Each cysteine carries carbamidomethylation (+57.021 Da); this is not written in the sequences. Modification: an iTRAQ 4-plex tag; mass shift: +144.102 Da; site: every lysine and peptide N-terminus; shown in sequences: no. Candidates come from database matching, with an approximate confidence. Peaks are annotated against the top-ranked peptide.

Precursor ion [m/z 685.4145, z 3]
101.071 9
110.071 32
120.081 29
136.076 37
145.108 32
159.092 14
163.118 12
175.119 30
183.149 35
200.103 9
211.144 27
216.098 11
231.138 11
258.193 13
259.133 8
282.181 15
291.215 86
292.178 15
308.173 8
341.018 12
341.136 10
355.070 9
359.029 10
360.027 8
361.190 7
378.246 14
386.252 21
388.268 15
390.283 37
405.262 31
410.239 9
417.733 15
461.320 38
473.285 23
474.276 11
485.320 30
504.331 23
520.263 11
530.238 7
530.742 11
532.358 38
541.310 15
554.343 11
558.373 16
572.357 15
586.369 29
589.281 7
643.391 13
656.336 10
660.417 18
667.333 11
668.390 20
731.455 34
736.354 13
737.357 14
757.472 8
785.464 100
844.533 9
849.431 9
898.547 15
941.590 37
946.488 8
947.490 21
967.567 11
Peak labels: 291.215 (y1 +K), 390.283 (y2 +V), 461.320 (y3 +A), 532.358 (y4 +A), 660.417 (y5 +Q), 731.455 (y6 +A), 844.533 (y7 +L), 941.590 (y8 +P), 258.193 (b1 +L), 386.252 (b2 +Q), 485.320 (b3 +V), 572.357 (b4 +S), 785.464 (b6 +NV), 898.547 (b7 +L), 643.391 (y5-NH3), 554.343 (b4-H2O), 668.390 (b5-H2O), 967.567 (b8-H2O), 757.472 (a6), 183.149 (int. PL-CO), 200.103 (int. AQ), 211.144 (int. PL), 216.098 (int. SQ), 282.181 (int. PLA), 410.239 (int. QPLA), 101.071 (Imm-Q), 145.108 (cleaved tag)
Suggested sequence: LQVSNVLSQPLAQAAVK - near certain
Theoretical neutral mass: 2053.2139 Da
Explained intensity: 55%
Backbone bonds with an ion: 14 of 16
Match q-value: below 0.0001
Protein match: Dolichyl-diphosphooligosaccharide--protein glycosyltransferase subunit 2 (Rpn2, Q9DBG6)
Taxon: Mus musculus
Neutral mass: 2053.222 Da
Order taken from the database: N5-V6, S8-Q9

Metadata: The sample is from Mus musculus. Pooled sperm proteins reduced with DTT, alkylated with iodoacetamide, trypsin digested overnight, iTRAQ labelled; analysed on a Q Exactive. The sample: material: sperm; itraq mix: Cmtm4 knockout and wild type. Digestion was done with trypsin. The instrument used was Q Exactive.